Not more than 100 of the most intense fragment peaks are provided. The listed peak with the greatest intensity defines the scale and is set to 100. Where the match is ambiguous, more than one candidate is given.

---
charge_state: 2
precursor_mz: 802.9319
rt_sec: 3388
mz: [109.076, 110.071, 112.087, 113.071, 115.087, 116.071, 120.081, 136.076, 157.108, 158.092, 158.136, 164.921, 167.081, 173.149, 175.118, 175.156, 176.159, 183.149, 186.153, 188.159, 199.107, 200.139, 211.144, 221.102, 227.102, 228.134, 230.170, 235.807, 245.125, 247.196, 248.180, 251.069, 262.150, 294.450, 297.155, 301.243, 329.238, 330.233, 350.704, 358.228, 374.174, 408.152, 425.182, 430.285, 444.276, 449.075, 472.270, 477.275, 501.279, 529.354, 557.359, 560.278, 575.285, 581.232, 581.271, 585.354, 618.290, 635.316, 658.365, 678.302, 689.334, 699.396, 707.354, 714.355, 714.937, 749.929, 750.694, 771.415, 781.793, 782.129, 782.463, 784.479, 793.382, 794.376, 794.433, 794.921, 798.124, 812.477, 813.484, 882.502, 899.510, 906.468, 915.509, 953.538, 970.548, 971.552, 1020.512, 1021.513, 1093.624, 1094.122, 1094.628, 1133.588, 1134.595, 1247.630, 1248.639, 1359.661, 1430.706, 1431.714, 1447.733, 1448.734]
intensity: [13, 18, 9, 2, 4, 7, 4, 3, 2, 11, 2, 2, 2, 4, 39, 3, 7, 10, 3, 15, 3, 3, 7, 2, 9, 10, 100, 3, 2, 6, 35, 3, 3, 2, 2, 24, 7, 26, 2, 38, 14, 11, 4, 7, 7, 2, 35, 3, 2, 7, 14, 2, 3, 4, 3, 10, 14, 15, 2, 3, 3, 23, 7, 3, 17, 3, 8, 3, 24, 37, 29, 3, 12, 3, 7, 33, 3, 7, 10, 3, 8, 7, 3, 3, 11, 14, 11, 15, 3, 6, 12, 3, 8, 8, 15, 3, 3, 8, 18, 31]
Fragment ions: 175.118 y1 +R, 262.150 y2 +S, 425.182 y3 +M[Dioxidation], 635.316 y5 +PI, 793.382 y7 +SA, 906.468 y8 +L, 1020.512 y9 +N, 1133.588 y10 +I, 1247.630 y11 +N, 358.228 b1 +[TMT6plex]-Q, 472.270 b2 +N, 585.354 b3 +I, 699.396 b4 +N, 812.477 b5 +L, 899.510 b6 +S, 970.548 b7 +A, 157.108 y1-H2O, 158.092 y1-NH3, 245.125 y2-NH3, 408.152 y3-NH3, 618.290 y5-NH3, 330.233 a1, 444.276 a2, 557.359 a3, 374.174 PIM[Dioxidation] internal, 112.087 imm(R-NH3), 230.170 tag ion
Sequence: [TMT6plex]-QNINLSAPIM[Dioxidation]SR, probability 0.90
Elemental formula: C64[13C]4H118N19[15N]O22S
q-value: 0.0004
Source protein: DNA replication licensing factor MCM6 (Mcm6, P97311)
Position in protein: 518-529
Protein's organism: Mus musculus

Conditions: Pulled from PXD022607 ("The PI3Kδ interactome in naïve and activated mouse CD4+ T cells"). This one is from Mus musculus. Sample conditions: material: CD4+ T cell blasts; extract: streptavidin affinity purification; mixed: p110δ-AviTag vs control pull-down, unstimulated vs TCR-stimulated. Digestion protease: trypsin. MS2 spectra: HCD, acquired on Q Exactive Plus.